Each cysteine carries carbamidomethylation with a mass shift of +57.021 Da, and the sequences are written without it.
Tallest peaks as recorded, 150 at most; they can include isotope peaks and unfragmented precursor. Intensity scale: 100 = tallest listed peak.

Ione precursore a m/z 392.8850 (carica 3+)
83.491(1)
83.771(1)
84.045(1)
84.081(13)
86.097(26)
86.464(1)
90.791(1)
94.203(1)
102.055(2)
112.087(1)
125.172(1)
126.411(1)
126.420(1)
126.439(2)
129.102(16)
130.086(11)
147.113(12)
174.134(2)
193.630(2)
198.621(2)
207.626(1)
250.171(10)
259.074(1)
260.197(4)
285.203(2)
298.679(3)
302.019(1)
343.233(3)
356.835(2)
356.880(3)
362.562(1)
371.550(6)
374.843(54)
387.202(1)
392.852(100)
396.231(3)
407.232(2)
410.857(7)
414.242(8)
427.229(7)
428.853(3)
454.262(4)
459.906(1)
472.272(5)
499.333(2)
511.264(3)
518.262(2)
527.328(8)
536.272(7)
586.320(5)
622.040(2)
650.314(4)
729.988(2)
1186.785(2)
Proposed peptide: RKELNEM[Oxidation]IK
Probability: 0.99
Modifications: oxidation on M7
Precursor mass error: -0.1 ppm
Matched intensity: 40%
Bonds covered: 7 of 8
Protein: SGNH hydrolase-type esterase domain-containing protein (SMACR_00309, A0A8S9A7G1)
Location: 145-153
Species: Sordaria macrospora
Neutral mass: 1175.633 Da
Order not fixed by the main ion series: R1-K2
Fragment matches:
m/z 86.097: immonium L/I
m/z 129.102: y1-18
m/z 84.081: immonium K-17
m/z 147.113: y1
m/z 130.086: y1-17
m/z 527.328: b4
m/z 414.242: b3
m/z 536.272: y4
m/z 371.550: p-64(3+)
m/z 472.272: y4-64
m/z 586.320: y5-64
m/z 260.197: y2
m/z 650.314: y5
m/z 343.233: y3-64
m/z 396.231: b3-18
m/z 102.055: immonium E
m/z 198.621: b3-18(2+)
m/z 407.232: y3
m/z 499.333: a4
m/z 518.262: y4-18
m/z 285.203: b2
m/z 387.202: p-17(3+)
m/z 112.087: immonium R-17
m/z 207.626: b3(2+)
m/z 84.045: immonium E-18

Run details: Material from Sordaria macrospora was analysed. Sample conditions: strain: R19027 (wild type); genotype: wild type; genome: PRJNA391581; material: mycelium; time: 7 days; medium: BMM liquid medium; method: trypsin digestion, pH 8. Digestion of the proteins employed trypsin.